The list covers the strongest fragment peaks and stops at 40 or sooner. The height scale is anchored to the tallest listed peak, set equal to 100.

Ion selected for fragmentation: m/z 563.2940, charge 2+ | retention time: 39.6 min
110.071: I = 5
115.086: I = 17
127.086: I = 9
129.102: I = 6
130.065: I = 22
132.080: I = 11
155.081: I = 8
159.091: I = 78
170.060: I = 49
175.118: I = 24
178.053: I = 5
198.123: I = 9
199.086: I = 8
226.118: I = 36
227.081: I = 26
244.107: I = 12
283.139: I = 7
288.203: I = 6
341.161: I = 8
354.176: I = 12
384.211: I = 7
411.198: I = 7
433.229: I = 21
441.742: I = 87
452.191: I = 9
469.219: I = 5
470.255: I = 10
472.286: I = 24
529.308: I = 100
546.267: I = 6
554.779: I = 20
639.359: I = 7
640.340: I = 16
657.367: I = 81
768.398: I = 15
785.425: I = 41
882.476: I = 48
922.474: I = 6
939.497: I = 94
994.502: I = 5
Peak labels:
127.086	GP-CO internal
155.081	GP internal
159.091	imm(W)
175.118	y1
198.123	PQ-CO internal
226.118	PQ internal
244.107	b2
283.139	GPQ internal
288.203	y2
341.161	b3
354.176	PQQ internal
384.211	y7-H2O^2
411.198	GPQQ internal
433.229	y8-NH3^2
441.742	y8^2
452.191	b4-NH3
469.219	b4
470.255	y9^2
472.286	y4
529.308	y5
554.779	precursor-NH3^2
639.359	y6-H2O
640.340	y6-NH3
657.367	y6
768.398	y7-NH3
785.425	y7
882.476	y8
922.474	y9-NH3
939.497	y9
Assignment: WGPQQGPSLR - 99%
Modified residues: none
Precursor mass error: +0.7 ppm
Intensity explained: 83%
Cleavages seen: 8 of 9
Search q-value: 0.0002
Cleavage: one end was not made by the enzyme
Residues whose order the peaks leave open: P7-S8

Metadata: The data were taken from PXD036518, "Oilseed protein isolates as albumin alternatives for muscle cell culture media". Recorded for this sample: organism: Brassica napus; material: rapeseed protein isolate; extract: alkaline extraction, acid precipitation, soluble at pH 7.2, ultrafiltration 3 kDa. Cleavage enzyme: trypsin. Peptides were fragmented with HCD and the spectra were recorded on Orbitrap Exploris 480.